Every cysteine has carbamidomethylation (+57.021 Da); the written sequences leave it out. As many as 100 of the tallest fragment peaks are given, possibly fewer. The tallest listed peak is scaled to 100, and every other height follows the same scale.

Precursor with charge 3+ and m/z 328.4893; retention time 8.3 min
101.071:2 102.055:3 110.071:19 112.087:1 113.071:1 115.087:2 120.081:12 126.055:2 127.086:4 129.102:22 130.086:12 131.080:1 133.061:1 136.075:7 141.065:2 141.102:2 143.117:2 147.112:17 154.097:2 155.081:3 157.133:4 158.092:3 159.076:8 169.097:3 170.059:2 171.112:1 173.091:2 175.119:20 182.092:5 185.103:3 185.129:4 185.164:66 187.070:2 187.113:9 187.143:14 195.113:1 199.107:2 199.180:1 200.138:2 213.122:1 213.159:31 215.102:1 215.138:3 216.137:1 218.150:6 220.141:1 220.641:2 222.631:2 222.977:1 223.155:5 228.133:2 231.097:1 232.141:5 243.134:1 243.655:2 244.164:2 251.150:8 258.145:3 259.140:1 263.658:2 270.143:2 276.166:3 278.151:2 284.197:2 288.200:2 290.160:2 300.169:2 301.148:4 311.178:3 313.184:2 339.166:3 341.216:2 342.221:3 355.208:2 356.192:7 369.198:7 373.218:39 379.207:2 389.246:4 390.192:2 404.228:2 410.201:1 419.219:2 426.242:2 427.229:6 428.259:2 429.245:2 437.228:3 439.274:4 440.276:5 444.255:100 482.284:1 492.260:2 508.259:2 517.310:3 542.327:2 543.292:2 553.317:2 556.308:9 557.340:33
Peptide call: DAEDAIHGR - 90%
Theoretical neutral mass: 982.4468 Da | Precursor error: -0.8 ppm | Matched intensity: 12% | Bond coverage: 6 of 8 | Observed mass: 982.446 Da | Residues the ladder does not order: D1-A2, E3-D4
Peak assignments:
immonium E 102.055
immonium H 110.071
immonium R-NH3 112.087
y(1)-NH3+ 158.092
a(2)+ 159.076
y(1)+ 175.119
y(3)++ 185.103
b(2)+ 187.070
y(2)+ 232.141
y(3)+ 369.198
y(7)-H2O++ 390.192
y(4)+ 482.284
y(5)+ 553.317

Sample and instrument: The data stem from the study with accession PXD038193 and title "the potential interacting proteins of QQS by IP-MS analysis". The biological material was derived from Arabidopsis thaliana. Sample conditions: material: anthers; time: flower stage 12-15; genotype: wild type; extract: anti-FLAG immunoprecipitation. Cleavage enzyme: trypsin. How were the spectra acquired? On LTQ, using HCD.